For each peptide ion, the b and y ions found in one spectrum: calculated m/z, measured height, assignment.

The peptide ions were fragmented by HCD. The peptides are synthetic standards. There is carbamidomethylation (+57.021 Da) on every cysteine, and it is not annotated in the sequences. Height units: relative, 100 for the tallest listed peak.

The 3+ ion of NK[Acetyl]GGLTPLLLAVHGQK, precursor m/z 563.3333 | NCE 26
peak(147.11, 7) (y1)
peak(285.16, 57) (b2)
peak(332.19, 6) (y3)
peak(355.70, 8) (b7^2)
peak(376.72, 5) (y7^2)
peak(433.27, 7) (y8^2)
peak(468.78, 6) (b9^2)
peak(469.25, 9) (y4)
peak(512.28, 7) (b5)
peak(525.32, 17) (b10^2)
peak(538.33, 57) (y10^2)
peak(568.32, 15) (y5)
peak(588.86, 21) (y11^2)
peak(613.33, 7) (b6)
peak(639.36, 40) (y6)
peak(645.40, 6) (y12^2)
peak(673.91, 8) (y13^2)
peak(702.42, 100) (y14^2)
peak(707.41, 15) (b14^2)
peak(752.44, 46) (y7)
peak(823.47, 23) (b8)
peak(865.53, 28) (y8)
peak(936.55, 6) (b9)
peak(1075.66, 49) (y10)

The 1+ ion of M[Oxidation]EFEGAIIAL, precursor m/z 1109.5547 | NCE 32
peak(203.14, 4) (y2)
peak(277.09, 90) (b2)
peak(316.22, 2) (y3)
peak(424.15, 100) (b3)
peak(553.20, 32) (b4)
peak(610.22, 24) (b5)
peak(681.25, 87) (b6)
peak(794.34, 30) (b7)
peak(907.42, 4) (b8)

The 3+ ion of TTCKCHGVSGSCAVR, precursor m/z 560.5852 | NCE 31
peak(203.10, 25) (b2)
peak(274.19, 2) (y2)
peak(296.65, 2) (y5^2)
peak(345.22, 3) (y3)
peak(368.67, 4) (y7^2)
peak(394.66, 9) (b6^2)
peak(423.17, 30) (b7^2)
peak(472.71, 16) (b8^2)
peak(505.26, 7) (y4)
peak(515.25, 10) (y10^2)
peak(516.22, 6) (b9^2)
peak(544.73, 2) (b10^2)
peak(588.25, 2) (b11^2)
peak(592.29, 9) (y5)
peak(595.26, 14) (y11^2)
peak(649.31, 30) (y6)
peak(651.26, 3) (b5)
peak(659.31, 21) (y12^2)
peak(668.27, 2) (b12^2)
peak(703.78, 2) (b13^2)
peak(736.34, 100) (y7)
peak(739.33, 86) (y13^2)
peak(753.32, 1) (b14^2)
peak(788.32, 4) (b6)
peak(789.85, 17) (y14^2)
peak(835.41, 15) (y8)
peak(845.34, 3) (b7)
peak(892.43, 31) (y9)
peak(944.41, 1) (b8)
peak(1029.49, 6) (y10)
peak(1189.52, 4) (y11)

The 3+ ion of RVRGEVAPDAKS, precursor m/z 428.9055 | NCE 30
peak(234.14, 2) (y2)
peak(299.67, 2) (b5^2)
peak(305.18, 4) (y3)
peak(384.73, 6) (b7^2)
peak(490.77, 100) (b9^2)
peak(526.29, 25) (b10^2)
peak(590.33, 1) (b11^2)

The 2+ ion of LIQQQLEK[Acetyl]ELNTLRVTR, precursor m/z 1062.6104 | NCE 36
peak(175.12, 100) (y1)
peak(227.18, 42) (b2)
peak(276.17, 25) (y2)
peak(355.23, 58) (b3)
peak(375.24, 32) (y3)
peak(483.29, 31) (b4)
peak(611.35, 27) (b5)
peak(636.38, 71) (y10^2)
peak(700.90, 9) (y11^2)
peak(724.44, 10) (b6)
peak(757.44, 9) (y12^2)
peak(821.47, 13) (y13^2)
peak(885.50, 30) (y14^2)
peak(949.53, 58) (y15^2)
peak(972.59, 35) (y8)
peak(1006.07, 15) (y16^2)
peak(1271.74, 10) (y10)
peak(1400.79, 8) (y11)

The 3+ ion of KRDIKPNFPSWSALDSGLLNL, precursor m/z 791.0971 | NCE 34
peak(132.10, 19) (y1)
peak(246.14, 58) (y2)
peak(285.20, 5) (b2)
peak(321.21, 3) (b5^2)
peak(359.23, 9) (y3)
peak(400.23, 16) (b3)
peak(500.29, 10) (b8^2)
peak(513.31, 11) (b4)
peak(548.82, 3) (b9^2)
peak(592.33, 5) (b10^2)
peak(641.41, 33) (b5)
peak(685.37, 16) (b11^2)
peak(728.89, 19) (b12^2)
peak(764.41, 59) (b13^2)
peak(820.95, 28) (b14^2)
peak(878.46, 29) (b15^2)
peak(921.98, 7) (b16^2)
peak(950.49, 100) (b17^2)
peak(999.57, 19) (b8)
peak(1007.03, 55) (b18^2)
peak(1063.57, 14) (b19^2)
peak(1120.59, 5) (b20^2)
peak(1122.09, 7) (y20^2)

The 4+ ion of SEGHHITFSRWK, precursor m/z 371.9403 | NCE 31
peak(147.11, 29) (y1)
peak(217.08, 27) (b2)
peak(274.10, 2) (b3)
peak(274.61, 2) (b5^2)
peak(288.67, 6) (y4^2)
peak(333.19, 9) (y2)
peak(358.87, 15) (y8^3)
peak(362.20, 26) (y5^2)
peak(404.55, 20) (y9^3)
peak(411.16, 4) (b4)
peak(412.72, 33) (y6^2)
peak(423.56, 21) (y10^3)
peak(466.57, 2) (y11^3)
peak(469.27, 15) (y7^2)
peak(489.29, 9) (y3)
peak(537.80, 42) (y8^2)
peak(548.22, 7) (b5)
peak(576.33, 100) (y4)
peak(606.33, 5) (y9^2)
peak(634.84, 2) (y10^2)
peak(723.39, 92) (y5)
peak(824.44, 74) (y6)
peak(937.53, 14) (y7)
peak(1074.58, 2) (y8)

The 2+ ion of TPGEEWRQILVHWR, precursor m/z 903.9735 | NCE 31
peak(175.12, 87) (y1)
peak(361.20, 24) (y2)
peak(498.26, 36) (y3)
peak(597.33, 12) (y4)
peak(647.37, 97) (y9^2)
peak(710.41, 20) (y5)
peak(711.89, 41) (y10^2)
peak(723.88, 16) (b12^2)
peak(776.41, 10) (y11^2)
peak(804.92, 100) (y12^2)
peak(816.92, 9) (b13^2)
peak(853.45, 31) (y13^2)
peak(951.55, 24) (y7)
peak(1293.73, 10) (y9)
peak(1309.69, 29) (b11)
peak(1446.75, 15) (b12)
peak(1632.83, 19) (b13)

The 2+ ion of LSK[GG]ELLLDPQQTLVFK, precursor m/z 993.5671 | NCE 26
peak(147.11, 4) (y1)
peak(294.18, 18) (y2)
peak(393.25, 9) (y3)
peak(443.26, 11) (b3)
peak(506.33, 4) (y4)
peak(572.30, 22) (b4)
peak(607.38, 6) (y5)
peak(685.39, 37) (b5)
peak(690.38, 3) (b11^2)
peak(735.44, 4) (y6)
peak(740.90, 2) (b12^2)
peak(797.45, 2) (b13^2)
peak(798.47, 52) (b6)
peak(846.98, 2) (b14^2)
peak(893.51, 27) (y14^2)
peak(911.56, 57) (b7)
peak(920.51, 3) (b15^2)
peak(937.03, 12) (y15^2)
peak(960.55, 100) (y8)
peak(1026.58, 46) (b8)
peak(1075.58, 89) (y9)
peak(1188.66, 69) (y10)
peak(1251.69, 3) (b10)
peak(1301.75, 45) (y11)
peak(1379.75, 2) (b11)
peak(1414.83, 24) (y12)
peak(1480.80, 1) (b12)
peak(1543.87, 14) (y13)
peak(1593.88, 3) (b13)
peak(1692.95, 5) (b14)

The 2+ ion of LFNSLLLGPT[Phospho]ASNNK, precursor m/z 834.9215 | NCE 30
peak(147.11, 5) (y1)
peak(261.16, 26) (y2)
peak(375.20, 23) (y3)
peak(462.23, 43) (y4)
peak(533.27, 20) (y5)
peak(575.32, 21) (b5)
peak(688.40, 18) (b6)
peak(801.49, 6) (b7)
peak(811.33, 18) (y7)
peak(868.36, 100) (y8)
peak(981.44, 62) (y9)
peak(1094.52, 55) (y10)
peak(1207.61, 10) (y11)
peak(1294.64, 12) (y12)
peak(1408.68, 7) (y13)

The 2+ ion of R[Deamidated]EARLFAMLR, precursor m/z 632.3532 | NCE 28
peak(175.12, 35) (y1)
peak(288.20, 3) (y2)
peak(419.24, 2) (y3)
peak(488.76, 2) (b8^2)
peak(489.29, 100) (y8^2)
peak(490.28, 8) (y4)
peak(553.81, 26) (y9^2)
peak(637.35, 14) (y5)
peak(750.43, 13) (y6)
peak(845.46, 9) (b7)
peak(1089.59, 30) (b9)

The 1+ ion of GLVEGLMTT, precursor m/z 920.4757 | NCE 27
peak(171.11, 8) (b2)
peak(221.11, 11) (y2)
peak(270.18, 19) (b3)
peak(352.15, 11) (y3)
peak(399.22, 22) (b4)
peak(456.25, 30) (b5)
peak(465.24, 2) (y4)
peak(522.26, 8) (y5)
peak(569.33, 100) (b6)
peak(651.30, 16) (y6)
peak(700.37, 45) (b7)
peak(750.37, 4) (y7)
peak(801.42, 49) (b8)